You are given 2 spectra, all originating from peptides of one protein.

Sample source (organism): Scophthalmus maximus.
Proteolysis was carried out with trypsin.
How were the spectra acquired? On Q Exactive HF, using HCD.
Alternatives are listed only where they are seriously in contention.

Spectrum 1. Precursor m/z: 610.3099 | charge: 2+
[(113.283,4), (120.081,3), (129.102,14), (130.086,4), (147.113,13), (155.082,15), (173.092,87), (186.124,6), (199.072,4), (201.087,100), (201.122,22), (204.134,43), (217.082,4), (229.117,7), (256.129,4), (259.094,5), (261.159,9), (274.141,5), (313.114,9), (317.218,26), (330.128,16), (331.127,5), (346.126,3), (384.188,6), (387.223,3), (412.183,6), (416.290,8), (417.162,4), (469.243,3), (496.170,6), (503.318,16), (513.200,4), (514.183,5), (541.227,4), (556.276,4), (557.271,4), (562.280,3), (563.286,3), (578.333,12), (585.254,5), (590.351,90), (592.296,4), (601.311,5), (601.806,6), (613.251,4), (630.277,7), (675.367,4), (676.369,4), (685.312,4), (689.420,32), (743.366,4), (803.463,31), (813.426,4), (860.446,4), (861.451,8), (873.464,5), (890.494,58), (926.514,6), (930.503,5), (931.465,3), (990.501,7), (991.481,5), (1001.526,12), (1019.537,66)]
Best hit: AEESNVSSVLGK (99%)
Matched peaks: 147.11 [y1]; 204.13 [y2]; 317.22 [y3]; 416.29 [y4]; 503.32 [y5]; 590.35 [y6]; 689.42 [y7]; 803.46 [y8]; 890.49 [y9]; 1019.54 [y10]; 201.09 [b2]; 330.13 [b3]; 417.16 [b4]; 630.28 [b6]; 129.10 [y1-H2O]; 130.09 [y1-NH3]; 186.12 [y2-H2O]; 873.46 [y9-NH3]; 1001.53 [y10-H2O]; 513.20 [b5-H2O]; 514.18 [b5-NH3]; 613.25 [b6-NH3]; 173.09 [a2]; 601.31 [prec-H2O^2]; 199.07 [int ES-H2O]; 217.08 [int ES]; 256.13 [int VSS-H2O]; 259.09 [int EE]; 274.14 [int VSS]; 313.11 [int ESN-H2O]; 331.13 [int ESN]; 346.13 [int EES]; 387.22 [int SSVL]

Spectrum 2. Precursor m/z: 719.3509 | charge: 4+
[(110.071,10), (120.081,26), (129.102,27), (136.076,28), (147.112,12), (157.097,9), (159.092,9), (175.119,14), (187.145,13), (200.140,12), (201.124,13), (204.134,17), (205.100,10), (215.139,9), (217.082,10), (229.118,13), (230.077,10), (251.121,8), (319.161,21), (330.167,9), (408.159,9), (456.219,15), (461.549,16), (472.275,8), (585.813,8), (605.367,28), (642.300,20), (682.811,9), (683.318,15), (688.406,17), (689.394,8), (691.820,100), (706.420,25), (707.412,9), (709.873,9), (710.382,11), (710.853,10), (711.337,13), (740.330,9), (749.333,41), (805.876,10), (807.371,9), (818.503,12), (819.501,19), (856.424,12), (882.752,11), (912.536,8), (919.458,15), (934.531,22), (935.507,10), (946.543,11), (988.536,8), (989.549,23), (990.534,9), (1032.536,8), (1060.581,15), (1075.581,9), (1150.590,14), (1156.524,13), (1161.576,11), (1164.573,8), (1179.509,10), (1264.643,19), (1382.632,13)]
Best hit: KLSYITLDTDNIDPEGNETIWHN(+0.98)GK (99%)
Matched peaks: 147.11 [y1]; 204.13 [y2]; 319.16 [y3]; 456.22 [y4]; 642.30 [y5]; 856.42 [y7]; 1382.63 [y12]; 691.82 [y12^2]; 461.55 [y12^3]; 749.33 [y13^2]; 805.88 [y14^2]; 605.37 [b5]; 706.42 [b6]; 819.50 [b7]; 934.53 [b8]; 1150.59 [b10]; 1264.64 [b11]; 129.10 [y1-H2O]; 682.81 [y12-H2O^2]; 740.33 [y13-H2O^2]; 688.41 [b6-H2O]; 689.39 [b6-NH3]; 187.15 [int IT-CO]; 201.12 [int LS]; 215.14 [int IT]; 217.08 [int DT]; 229.12 [int LD]; 230.08 [int DN]; 330.17 [int TLD]; 110.07 [imm. H]; 136.08 [imm. Y]; 159.09 [imm. W]; 683.32 [y12-H2O^2 iso1]

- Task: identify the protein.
  Dimethylglycine dehydrogenase, mitochondrial (DMGDH, A0A2U9B9R3).

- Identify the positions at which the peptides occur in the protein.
  AEESNVSSVLGK (38-49), KLSYITLDTDNIDPEGNETIWHNGK (776-800).

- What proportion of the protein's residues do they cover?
  4% of the sequence (37 out of 870 residues).